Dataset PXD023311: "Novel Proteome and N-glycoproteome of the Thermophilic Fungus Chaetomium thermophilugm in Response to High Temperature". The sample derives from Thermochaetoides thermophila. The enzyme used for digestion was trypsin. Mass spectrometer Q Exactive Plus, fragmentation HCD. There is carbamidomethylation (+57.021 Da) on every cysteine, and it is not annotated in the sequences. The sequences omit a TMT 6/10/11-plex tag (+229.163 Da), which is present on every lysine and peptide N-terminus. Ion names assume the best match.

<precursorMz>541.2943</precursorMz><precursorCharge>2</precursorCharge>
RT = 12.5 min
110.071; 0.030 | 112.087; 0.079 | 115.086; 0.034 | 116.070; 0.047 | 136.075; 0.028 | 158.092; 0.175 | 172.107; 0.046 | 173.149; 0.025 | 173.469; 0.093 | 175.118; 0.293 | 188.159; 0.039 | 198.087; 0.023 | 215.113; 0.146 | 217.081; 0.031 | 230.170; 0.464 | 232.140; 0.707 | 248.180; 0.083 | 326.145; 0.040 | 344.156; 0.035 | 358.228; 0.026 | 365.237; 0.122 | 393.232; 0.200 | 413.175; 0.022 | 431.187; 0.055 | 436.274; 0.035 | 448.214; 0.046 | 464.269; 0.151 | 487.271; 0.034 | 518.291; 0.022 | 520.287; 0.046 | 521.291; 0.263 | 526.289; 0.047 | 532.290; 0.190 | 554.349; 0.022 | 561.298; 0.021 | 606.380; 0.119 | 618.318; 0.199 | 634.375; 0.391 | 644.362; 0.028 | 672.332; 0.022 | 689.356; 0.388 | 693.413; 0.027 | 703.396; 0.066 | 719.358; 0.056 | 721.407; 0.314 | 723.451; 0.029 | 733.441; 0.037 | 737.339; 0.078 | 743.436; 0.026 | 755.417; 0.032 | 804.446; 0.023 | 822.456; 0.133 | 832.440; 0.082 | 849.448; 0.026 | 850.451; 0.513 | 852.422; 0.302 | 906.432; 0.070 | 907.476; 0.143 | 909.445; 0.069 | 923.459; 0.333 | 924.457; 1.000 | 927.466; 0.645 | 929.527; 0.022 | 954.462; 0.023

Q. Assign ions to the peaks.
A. 175.12 -> y1, 232.14 -> y2, 448.21 -> y4, 561.30 -> y5, 618.32 -> y6, 689.36 -> y7, 393.23 -> b1, 464.27 -> b2, 521.29 -> b3, 634.38 -> b4, 721.41 -> b5, 850.45 -> b6, 907.48 -> b7, 158.09 -> y1-NH3, 215.11 -> y2-NH3, 344.16 -> y3-NH3, 431.19 -> y4-NH3, 672.33 -> y7-NH3, 703.40 -> b5-H2O, 832.44 -> b6-H2O, 365.24 -> a1, 436.27 -> a2, 606.38 -> a4, 693.41 -> a5, 822.46 -> a6, 532.29 -> p-H2O 2+, 217.08 -> internal-SE, 112.09 -> R-NH3 immonium, 136.08 -> Y immonium, 230.17 -> intact tag

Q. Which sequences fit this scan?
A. YAGISEGR
Probability: 99%

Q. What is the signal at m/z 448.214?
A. Ion: y4. m/z: 448.214. Corresponds to the last 4 residues (SEGR), charge 1+.

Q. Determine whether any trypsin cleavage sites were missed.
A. Zero.

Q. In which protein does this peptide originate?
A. Rhodanese domain-containing protein (CTHT_0072010, G0SFT0, Chaetomium thermophilum), residues 156 to 163.